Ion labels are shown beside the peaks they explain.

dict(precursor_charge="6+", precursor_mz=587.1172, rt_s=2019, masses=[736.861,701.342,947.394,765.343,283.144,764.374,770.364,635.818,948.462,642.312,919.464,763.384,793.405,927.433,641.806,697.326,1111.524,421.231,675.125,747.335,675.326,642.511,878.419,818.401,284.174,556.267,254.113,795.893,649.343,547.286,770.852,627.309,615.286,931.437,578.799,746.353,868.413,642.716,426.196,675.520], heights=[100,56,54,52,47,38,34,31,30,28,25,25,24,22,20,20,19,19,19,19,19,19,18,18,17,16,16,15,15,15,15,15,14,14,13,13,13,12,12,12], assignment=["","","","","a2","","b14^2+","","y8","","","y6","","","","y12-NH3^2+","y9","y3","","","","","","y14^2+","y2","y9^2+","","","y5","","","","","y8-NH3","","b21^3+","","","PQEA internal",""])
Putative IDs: {"FYGRNSSYVHGGVDASGKPQEAVYGQNDIHHK": "highly likely"}
Mods: none
Chemical formula: C154H225N47O49
Monoisotopic mass: 3516.6559 Da
Intensity explained: 30%
Bond coverage: 9 of 31
Protein's organism: Mus musculus
Observed mass: 3516.660 Da
Residues whose order the peaks leave open: F1-D14, A15-K18, P19-E21, A22-V23, G25-Q26, D28-I29, H31-K32

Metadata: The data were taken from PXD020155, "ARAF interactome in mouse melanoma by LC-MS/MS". Taxonomy: Mus musculus. The sample: strain: NRAS-mutated mouse melanoma cells; material: cultured melanoma cells; medium: HAM F-12 with 10% fetal bovine serum; extract: anti-ARAF immunoprecipitation, on-bead tryptic digest. Digestion protease: trypsin. Peptides were fragmented with HCD and the spectra were recorded on Q Exactive HF-X.